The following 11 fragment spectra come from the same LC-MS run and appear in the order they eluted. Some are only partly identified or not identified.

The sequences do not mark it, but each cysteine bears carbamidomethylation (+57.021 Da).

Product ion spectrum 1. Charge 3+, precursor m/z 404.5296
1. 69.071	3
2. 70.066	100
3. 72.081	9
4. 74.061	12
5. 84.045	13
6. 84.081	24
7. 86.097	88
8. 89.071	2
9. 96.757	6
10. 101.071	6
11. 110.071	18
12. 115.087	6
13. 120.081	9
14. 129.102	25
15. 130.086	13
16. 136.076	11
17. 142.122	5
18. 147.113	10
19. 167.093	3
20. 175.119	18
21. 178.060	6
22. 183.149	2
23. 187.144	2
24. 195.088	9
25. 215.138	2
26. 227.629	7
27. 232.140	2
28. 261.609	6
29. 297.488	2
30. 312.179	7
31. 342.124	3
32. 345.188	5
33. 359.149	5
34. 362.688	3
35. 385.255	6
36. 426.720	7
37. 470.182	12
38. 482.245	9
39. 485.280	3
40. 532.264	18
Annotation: 70.066 imm. P; 84.045 imm. Q-NH3; 86.097 imm. L/I; 101.071 imm. Q; 110.071 imm. H; 136.076 imm. Y; 167.093 a2; 175.119 y1; 195.088 b2; 312.179 y2; 342.124 b3; 470.182 b4; 532.264 y4
Plausible peptides: {"GHM[Oxidation]QPLGYHR": "99%"}
Modifications: oxidation on M3 | Elemental formula: C52H78N18O14S | Error: +0.3 ppm | Bonds covered: 6 of 9

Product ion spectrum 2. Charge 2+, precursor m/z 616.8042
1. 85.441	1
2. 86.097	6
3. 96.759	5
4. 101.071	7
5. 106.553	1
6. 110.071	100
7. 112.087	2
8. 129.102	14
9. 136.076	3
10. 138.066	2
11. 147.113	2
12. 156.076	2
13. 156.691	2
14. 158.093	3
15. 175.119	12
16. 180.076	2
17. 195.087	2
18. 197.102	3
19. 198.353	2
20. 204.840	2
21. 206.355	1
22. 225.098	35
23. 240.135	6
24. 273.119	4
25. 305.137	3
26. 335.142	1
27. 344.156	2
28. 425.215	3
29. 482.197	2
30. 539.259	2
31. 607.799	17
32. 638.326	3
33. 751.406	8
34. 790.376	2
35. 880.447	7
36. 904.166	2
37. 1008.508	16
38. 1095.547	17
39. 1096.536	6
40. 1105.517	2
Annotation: 86.097 imm. L/I; 101.071 imm. Q; 110.071 imm. H; 112.087 imm. R-NH3; 136.076 imm. Y; 158.093 y1-NH3; 175.119 y1; 197.102 a2; 225.098 b2; 335.142 b3-H2O; 425.215 y3; 482.197 b4; 539.259 y4; 607.799 prec-H2O^2+; 638.326 y5; 751.406 y6; 790.376 b7-H2O; 880.447 y7; 1008.508 y8; 1095.547 y9
Plausible peptides: {"HSQEIVNSYR": "99%"}
Modifications: none | Elemental formula: C52H81N17O18 | Error: -0.6 ppm | Bonds covered: 8 of 9

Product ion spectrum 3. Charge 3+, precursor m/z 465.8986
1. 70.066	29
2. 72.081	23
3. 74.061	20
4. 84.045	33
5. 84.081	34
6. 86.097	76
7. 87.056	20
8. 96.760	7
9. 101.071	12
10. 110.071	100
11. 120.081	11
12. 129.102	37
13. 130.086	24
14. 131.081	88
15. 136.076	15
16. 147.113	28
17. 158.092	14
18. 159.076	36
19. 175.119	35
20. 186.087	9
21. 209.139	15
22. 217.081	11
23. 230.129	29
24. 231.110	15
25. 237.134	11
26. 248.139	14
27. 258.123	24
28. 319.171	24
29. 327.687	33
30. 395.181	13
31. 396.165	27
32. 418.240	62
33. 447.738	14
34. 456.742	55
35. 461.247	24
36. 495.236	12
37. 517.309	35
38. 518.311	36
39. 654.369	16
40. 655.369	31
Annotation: 74.061 y1^2+; 84.081 imm. K-NH3; 86.097 imm. L/I; 110.071 imm. H; 129.102 y1-H2O; 130.086 y1-NH3; 131.081 a2; 147.113 y1; 159.076 b2
Plausible peptides: {"SATDATSLHDHIK": "60%"}
Likely also present: QFHVVSGR [z=2] - 175.119 y1; 319.171 y3; 418.240 y4; 517.309 y5; 654.369 y6

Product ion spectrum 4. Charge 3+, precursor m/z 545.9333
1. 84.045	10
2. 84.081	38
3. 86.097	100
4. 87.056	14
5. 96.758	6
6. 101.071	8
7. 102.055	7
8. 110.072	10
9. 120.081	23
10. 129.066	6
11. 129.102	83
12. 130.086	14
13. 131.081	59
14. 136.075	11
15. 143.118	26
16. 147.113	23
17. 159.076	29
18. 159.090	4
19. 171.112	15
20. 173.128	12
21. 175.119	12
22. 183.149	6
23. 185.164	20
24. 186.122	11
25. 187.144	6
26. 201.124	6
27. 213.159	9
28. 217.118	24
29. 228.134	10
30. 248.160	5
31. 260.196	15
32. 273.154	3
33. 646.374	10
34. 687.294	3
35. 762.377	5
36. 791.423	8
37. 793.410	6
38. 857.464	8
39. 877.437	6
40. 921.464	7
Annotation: 84.045 imm. E-H2O; 84.081 imm. K-NH3; 86.097 imm. L/I; 102.055 imm. E; 120.081 imm. F; 129.102 y1-H2O; 130.086 y1-NH3; 131.081 a2; 147.113 y1; 159.076 b2; 260.196 y2; 273.154 internal SGK; 791.423 y7
Plausible peptides: {"SASGKPDSDPSFAELK": "90%"}
Modifications: none | Elemental formula: C70H110N18O27 | Error: -0.4 ppm | Bonds covered: 4 of 15

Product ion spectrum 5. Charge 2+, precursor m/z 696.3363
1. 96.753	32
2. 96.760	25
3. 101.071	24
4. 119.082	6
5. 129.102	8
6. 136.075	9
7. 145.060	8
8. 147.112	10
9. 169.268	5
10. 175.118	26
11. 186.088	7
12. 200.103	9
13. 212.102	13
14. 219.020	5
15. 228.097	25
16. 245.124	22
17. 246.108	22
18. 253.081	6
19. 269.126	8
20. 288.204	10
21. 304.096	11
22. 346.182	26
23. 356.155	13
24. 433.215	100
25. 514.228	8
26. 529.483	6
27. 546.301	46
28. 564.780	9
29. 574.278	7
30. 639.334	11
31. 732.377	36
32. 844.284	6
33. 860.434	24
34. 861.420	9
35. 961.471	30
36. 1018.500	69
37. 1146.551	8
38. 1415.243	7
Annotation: 101.071 imm. Q; 145.060 b2; 175.118 y1; 186.088 internal QG; 228.097 b3-H2O; 246.108 b3; 346.182 y3; 356.155 b4-H2O; 433.215 y4; 514.228 b6-H2O; 546.301 y5; 564.780 y10-H2O^2+; 732.377 y6; 860.434 y7; 961.471 y8; 1018.500 y9; 1146.551 y10
Plausible peptides: {"SGTQGTQWLSGNR": "99%"}
Modifications: none | Elemental formula: C57H90N20O21 | Error: -0.6 ppm | Bonds covered: 10 of 12

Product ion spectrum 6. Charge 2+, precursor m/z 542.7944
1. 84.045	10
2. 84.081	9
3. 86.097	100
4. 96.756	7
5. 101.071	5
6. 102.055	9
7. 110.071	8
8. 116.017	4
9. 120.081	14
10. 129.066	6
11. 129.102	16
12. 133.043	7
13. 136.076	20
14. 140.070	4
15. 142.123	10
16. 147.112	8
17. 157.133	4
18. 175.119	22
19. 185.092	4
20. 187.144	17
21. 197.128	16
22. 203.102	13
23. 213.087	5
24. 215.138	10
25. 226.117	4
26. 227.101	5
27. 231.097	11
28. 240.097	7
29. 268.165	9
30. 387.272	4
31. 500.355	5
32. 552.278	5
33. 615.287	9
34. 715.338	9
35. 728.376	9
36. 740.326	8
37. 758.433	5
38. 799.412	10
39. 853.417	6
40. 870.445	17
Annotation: 86.097 imm. L/I; 136.076 imm. Y; 175.119 y1; 187.144 a2; 197.128 b2-H2O; 215.138 b2; 268.165 b3-H2O; 615.287 y4; 728.376 y5; 799.412 y6; 853.417 y7-NH3; 870.445 y7
Plausible peptides: {"LTAAINYYR": "99%"}
Modifications: none | Elemental formula: C50H77N13O14 | Error: +2.7 ppm | Bonds covered: 5 of 8

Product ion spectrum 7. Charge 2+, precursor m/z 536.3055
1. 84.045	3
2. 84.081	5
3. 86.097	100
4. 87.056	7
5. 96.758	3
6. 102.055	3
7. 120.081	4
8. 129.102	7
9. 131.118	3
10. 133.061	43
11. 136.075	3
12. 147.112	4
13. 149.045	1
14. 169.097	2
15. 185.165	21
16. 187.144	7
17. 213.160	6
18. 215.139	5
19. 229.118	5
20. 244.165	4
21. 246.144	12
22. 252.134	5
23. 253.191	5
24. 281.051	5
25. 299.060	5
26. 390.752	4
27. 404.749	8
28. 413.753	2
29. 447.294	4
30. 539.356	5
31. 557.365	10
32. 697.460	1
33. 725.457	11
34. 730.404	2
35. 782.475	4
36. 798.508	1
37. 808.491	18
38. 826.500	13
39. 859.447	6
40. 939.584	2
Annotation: 84.045 imm. E-H2O; 84.081 imm. K-NH3; 86.097 imm. L/I; 87.056 imm. N; 102.055 imm. E; 129.102 y1-H2O; 147.112 y1; 185.165 a2; 213.160 b2; 730.404 y6; 859.447 y7
Plausible peptides: {"VIENLENLK": "90%"}
Modifications: none | Elemental formula: C47H82N12O16 | Error: -0.7 ppm | Bonds covered: 3 of 8

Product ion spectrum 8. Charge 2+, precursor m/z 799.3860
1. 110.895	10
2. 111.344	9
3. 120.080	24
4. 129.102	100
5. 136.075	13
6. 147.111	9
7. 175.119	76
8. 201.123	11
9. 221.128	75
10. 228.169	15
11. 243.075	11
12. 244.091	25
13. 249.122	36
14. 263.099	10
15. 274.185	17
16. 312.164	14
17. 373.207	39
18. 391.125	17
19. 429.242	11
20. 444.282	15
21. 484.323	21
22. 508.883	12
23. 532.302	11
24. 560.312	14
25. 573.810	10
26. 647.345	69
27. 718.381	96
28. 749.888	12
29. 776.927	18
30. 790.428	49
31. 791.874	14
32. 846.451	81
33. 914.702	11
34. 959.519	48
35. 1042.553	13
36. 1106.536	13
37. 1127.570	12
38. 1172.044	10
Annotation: 120.080 imm. F; 175.119 y1; 221.128 a2; 244.091 internal DQ; 249.122 b2; 274.185 y2; 391.125 internal DQM[Oxidation]; 560.312 y5; 647.345 y6; 718.381 y7; 846.451 y8; 959.519 y9; 1042.553 y10-CH4SO
Plausible peptides: {"TFDQM[Oxidation]LQASTNAVR": "99%"}
Modifications: oxidation on M5 | Elemental formula: C66H108N20O24S | Error: +0.5 ppm | Bonds covered: 8 of 13

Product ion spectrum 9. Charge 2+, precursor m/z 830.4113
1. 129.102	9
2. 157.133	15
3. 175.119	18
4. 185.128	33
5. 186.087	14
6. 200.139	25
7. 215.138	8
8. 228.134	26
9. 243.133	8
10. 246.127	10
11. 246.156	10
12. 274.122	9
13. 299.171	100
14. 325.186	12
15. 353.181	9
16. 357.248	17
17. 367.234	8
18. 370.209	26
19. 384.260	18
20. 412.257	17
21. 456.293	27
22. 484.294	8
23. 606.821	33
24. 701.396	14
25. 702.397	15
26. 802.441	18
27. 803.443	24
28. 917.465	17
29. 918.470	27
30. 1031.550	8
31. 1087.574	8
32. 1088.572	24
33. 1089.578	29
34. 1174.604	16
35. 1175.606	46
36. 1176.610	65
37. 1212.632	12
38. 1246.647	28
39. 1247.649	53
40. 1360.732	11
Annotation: 175.119 y1; 246.127 a2; 274.122 b2; 606.821 y12^2+; 803.443 y7; 1212.632 y12
Plausible peptides: {"CLSSPPGASPISFSPR": "90%"}
Modifications: only the fixed ones | Elemental formula: C72H114N20O23S | Error: -0.4 ppm | Bonds covered: 4 of 15
Likely also present: IANLASGLDTGSTPIAR [z=2] - 185.128 b2; 246.156 y2; 299.171 b3; 412.257 b4; 456.293 y4; 701.396 y7; 802.441 y8; 917.465 y9; 1087.574 y11; 1174.604 y12

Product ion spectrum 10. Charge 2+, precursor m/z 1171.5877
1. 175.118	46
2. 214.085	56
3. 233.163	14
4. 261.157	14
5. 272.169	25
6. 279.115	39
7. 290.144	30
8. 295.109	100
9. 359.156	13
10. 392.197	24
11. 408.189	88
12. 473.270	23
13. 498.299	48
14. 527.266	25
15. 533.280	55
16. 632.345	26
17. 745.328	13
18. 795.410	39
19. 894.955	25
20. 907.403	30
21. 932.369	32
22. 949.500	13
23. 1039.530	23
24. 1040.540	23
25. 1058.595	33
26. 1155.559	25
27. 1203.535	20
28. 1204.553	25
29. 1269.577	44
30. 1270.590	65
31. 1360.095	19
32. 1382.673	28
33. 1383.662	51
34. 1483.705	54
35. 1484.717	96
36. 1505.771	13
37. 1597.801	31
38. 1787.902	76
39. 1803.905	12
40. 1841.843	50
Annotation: 295.109 b2; 408.189 b3; 907.403 b8-NH3; 949.500 y8; 1505.771 y13; 1787.902 y16
Plausible peptides: {"FM[Oxidation]IFPANSQEVISITQMEIK": "90%"}
Modifications: oxidation on M2 | Elemental formula: C105H168N24O32S2 | Error: -3.8 ppm | Bonds covered: 5 of 19

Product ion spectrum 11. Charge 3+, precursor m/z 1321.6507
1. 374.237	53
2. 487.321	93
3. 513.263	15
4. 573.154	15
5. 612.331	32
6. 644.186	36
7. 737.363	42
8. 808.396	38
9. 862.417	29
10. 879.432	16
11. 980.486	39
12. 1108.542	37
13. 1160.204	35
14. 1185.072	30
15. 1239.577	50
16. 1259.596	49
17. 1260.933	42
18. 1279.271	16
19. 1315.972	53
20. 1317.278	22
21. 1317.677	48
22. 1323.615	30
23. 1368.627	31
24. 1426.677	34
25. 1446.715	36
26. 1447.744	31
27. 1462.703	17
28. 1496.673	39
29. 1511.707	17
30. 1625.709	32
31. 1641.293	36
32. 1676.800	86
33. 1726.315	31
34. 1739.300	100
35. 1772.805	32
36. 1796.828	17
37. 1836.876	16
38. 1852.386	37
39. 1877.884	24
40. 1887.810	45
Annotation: 374.237 y4; 487.321 y5; 513.263 b5; 612.331 b6; 1108.542 b20^2+; 1185.072 y20^2+; 1315.972 prec-NH3^3+; 1317.677 y11; 1323.615 b24^2+; 1368.627 y23-H2O^2+; 1446.715 y12
Plausible peptides: {"AIAEQVACVVAPNRDIEHIEEGDEPREFWDILGGK": "60%"}

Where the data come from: The sample analysed here came from Trichoplax sp. H2. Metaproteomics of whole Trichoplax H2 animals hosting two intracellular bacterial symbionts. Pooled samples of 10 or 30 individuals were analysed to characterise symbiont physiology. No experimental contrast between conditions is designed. Sample conditions: material: whole animals. Protease for the digest: trypsin. Instrument = Q Exactive; fragmentation = HCD.